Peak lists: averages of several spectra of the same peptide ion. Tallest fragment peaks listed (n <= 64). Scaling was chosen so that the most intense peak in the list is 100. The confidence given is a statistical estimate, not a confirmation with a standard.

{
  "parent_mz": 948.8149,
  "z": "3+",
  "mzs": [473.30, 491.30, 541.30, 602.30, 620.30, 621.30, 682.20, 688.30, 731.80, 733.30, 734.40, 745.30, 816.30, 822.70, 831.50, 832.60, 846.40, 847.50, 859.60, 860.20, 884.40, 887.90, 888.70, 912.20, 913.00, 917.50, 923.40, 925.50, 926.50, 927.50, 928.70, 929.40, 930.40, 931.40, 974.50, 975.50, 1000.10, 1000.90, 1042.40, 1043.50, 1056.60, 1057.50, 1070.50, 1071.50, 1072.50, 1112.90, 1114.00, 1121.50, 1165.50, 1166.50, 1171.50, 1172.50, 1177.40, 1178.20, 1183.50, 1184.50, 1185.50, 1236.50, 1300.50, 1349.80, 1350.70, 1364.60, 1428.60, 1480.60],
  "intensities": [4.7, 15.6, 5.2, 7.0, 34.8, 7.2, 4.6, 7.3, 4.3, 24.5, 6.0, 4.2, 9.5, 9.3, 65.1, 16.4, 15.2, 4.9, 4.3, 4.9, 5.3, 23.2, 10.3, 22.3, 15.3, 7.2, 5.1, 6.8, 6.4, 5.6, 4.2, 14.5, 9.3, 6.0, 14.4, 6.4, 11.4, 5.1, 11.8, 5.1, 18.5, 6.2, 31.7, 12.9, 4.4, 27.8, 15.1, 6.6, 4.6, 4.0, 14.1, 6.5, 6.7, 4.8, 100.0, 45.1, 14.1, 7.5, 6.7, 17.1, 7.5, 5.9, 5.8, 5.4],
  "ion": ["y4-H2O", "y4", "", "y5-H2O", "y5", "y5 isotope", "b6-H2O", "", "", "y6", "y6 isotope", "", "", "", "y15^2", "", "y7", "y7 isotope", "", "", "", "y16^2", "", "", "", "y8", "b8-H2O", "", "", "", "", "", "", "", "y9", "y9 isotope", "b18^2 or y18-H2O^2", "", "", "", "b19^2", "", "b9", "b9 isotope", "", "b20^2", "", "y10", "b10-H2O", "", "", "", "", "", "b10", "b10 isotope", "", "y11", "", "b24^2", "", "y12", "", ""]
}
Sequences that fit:
1) Q(pyro)PNFTEKLELPSLQDFGALLEEQSK | 0.99
Calculated mass: 2843.4229 Da; Bonds covered: 12 of 24; Protein match: Pyruvate dehydrogenase E1 component (aceE, P0AFG8); Protein's organism: Escherichia coli; Stretches of unproven order: Q1-E9, P11-L13, E22-S24

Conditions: Derived from Escherichia coli. Fragmentation by CID. Fragment tolerance: 0.5 m/z.